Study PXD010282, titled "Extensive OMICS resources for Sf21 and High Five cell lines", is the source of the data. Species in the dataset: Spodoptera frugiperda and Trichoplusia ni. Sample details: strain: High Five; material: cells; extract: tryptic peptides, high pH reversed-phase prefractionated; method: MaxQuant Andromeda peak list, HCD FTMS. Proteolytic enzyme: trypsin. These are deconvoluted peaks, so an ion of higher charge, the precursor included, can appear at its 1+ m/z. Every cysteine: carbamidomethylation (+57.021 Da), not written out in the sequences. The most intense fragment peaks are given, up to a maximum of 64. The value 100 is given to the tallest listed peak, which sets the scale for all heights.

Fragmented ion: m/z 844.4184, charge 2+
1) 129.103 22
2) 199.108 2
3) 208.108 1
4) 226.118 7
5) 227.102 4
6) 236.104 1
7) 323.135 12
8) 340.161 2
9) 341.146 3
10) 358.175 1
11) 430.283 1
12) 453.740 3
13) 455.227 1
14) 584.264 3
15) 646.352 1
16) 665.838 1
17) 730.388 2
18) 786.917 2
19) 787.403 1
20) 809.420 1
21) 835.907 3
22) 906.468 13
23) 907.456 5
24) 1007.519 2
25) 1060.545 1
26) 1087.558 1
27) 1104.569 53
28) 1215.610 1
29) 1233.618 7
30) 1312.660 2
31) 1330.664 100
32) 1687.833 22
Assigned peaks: 199.11: int. PT | 227.10: int. PE | 340.16: b3-H2O | 341.15: b3-NH3 | 358.18: b3 | 430.28: y4 | 453.74: y8++ | 455.23: b4 | 584.26: b5 | 646.35: y6 | 665.84: y12++ | 786.92: y14++ | 809.42: y7 | 835.91: p-NH3++ | 906.47: y8 | 1007.52: y9 | 1087.56: y10-NH3 | 1104.57: y10 | 1215.61: y11-H2O | 1233.62: y11 | 1312.66: y12-H2O | 1330.66: y12 | 1687.83: p
Putative peptide: DNKPEPTPYSEAALR (firm)
Modified residues: none; Calculated monoisotopic mass: 1686.8213 Da; Precursor mass error: +0.6 ppm; Intensity explained: 81%; Bonds covered: 9 of 14; Species: Trichoplusia ni; Order not shown by the fragments: N2-K3, S10-E11, A12-R15